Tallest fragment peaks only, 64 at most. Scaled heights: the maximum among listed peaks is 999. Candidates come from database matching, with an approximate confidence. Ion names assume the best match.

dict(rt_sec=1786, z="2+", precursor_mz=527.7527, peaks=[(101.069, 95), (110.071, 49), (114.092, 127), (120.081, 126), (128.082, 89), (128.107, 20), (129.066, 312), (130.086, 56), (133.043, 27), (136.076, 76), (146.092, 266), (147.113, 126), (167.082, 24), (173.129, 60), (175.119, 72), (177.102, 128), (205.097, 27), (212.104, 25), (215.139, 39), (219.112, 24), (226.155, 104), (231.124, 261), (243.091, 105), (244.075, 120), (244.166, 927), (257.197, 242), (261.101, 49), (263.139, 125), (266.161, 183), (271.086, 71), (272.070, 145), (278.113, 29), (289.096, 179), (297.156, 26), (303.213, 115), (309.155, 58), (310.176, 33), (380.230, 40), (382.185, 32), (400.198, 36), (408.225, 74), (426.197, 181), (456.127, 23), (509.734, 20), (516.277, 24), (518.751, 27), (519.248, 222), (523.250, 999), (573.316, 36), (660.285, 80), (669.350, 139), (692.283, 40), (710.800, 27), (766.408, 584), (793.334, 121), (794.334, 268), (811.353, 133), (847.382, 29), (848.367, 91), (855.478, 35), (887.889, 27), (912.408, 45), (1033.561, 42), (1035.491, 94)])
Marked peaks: 147.11 y1; 244.17 y2; 669.35 y6; 766.41 y7; 289.10 b2; 130.09 y1-NH3; 226.16 y2-H2O; 271.09 b2-H2O; 272.07 b2-NH3; 793.33 b7-H2O; 101.07 a1; 261.10 a2; 518.75 parent-H2O^2; 309.16 int PPN; 408.23 int PPNV; 426.20 int PNVD; 523.25 int PPNVD; 133.04 imm C(cam)
Interpretation: QC(+57.02)PPNVDPK - very strong, 98%
Mods: carbamidomethylation on C2 | Molecular formula: C44H71N13O15S | Precursor error: -0.5 ppm | Intensity explained: 49% | Bond coverage: 4 of 8 | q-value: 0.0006 | Protein match: Cilia- and flagella-associated protein 43 (Dmel\CG17687, Q9VU57) | Taxon: Drosophila melanogaster | Precursor neutral mass: 1053.491 Da | Order not shown by the fragments: Q1-C2, P4-D7

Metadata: Organism(s): Drosophila melanogaster. Sperm in LDS buffer with reducing agent, 1D SDS-PAGE, in-gel trypsin digestion; nano C18 EASY-spray column, 120 min acetonitrile gradient; Q Exactive, data-dependent Top 20 MS/MS. Experimental condition: strain: w1118; material: sperm from seminal vesicles; time: 7 days old; medium: cornmeal medium. Digestion: trypsin. Which instrument? Q Exactive.